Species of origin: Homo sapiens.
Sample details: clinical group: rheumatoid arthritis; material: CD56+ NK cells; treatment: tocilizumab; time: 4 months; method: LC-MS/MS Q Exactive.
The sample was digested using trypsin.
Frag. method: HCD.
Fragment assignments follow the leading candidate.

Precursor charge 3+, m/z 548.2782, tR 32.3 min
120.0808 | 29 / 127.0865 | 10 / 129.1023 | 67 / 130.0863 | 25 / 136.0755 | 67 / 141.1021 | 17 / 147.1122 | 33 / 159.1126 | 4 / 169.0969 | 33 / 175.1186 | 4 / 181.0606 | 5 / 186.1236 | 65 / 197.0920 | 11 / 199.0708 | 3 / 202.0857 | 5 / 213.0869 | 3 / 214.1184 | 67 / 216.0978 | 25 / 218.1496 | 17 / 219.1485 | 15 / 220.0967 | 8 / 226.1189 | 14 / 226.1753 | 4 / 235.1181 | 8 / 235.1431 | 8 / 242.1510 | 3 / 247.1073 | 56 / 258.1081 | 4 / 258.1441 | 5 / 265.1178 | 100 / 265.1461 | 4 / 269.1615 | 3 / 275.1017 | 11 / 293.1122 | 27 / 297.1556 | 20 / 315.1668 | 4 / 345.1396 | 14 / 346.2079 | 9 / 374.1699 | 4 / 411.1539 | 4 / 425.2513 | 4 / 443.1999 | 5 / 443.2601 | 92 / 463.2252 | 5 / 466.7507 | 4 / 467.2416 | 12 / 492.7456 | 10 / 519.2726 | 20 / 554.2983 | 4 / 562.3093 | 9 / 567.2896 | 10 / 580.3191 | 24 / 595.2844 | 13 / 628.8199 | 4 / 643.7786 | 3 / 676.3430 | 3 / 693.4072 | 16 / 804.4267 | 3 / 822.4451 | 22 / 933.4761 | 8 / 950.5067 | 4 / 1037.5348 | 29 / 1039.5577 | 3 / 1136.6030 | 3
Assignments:
m/z 147.11: y1 +K
m/z 218.15: y2 +A
m/z 346.21: y4 +GA
m/z 443.26: y5 +P
m/z 580.32: y6 +H
m/z 693.41: y7 +L
m/z 822.45: y8 +E
m/z 950.51: y9 +Q
m/z 1037.53: y10 +S
m/z 519.27: y10(2+)
m/z 1136.60: y11 +V
m/z 293.11: b2 +EY
m/z 129.10: y1-H2O
m/z 130.09: y1-NH3
m/z 933.48: y9-NH3
m/z 466.75: y9-H2O(2+)
m/z 467.24: y9-NH3(2+)
m/z 275.10: b2-H2O
m/z 374.17: b3-H2O
m/z 265.12: a2
m/z 186.12: internal VN-CO
m/z 214.12: internal VN
m/z 216.10: internal SQ
m/z 226.12: internal PGA
m/z 235.12: internal HP
m/z 258.11: internal QE
m/z 297.16: internal PGAA
m/z 315.17: internal VSQ
m/z 345.14: internal SQE
m/z 136.08: imm(Y)
First choice: EYVNVSQELHPGAAK selected as M+1 (0.90)
Mods: none
Chemical formula: C72H112N20O24
Calculated mass: 1640.8158 Da
Protein match: Linker for activation of T-cells family member 1 (LAT, O43561)
Order not fixed by the main ion series: E1-Y2, V3-N4, G12-A13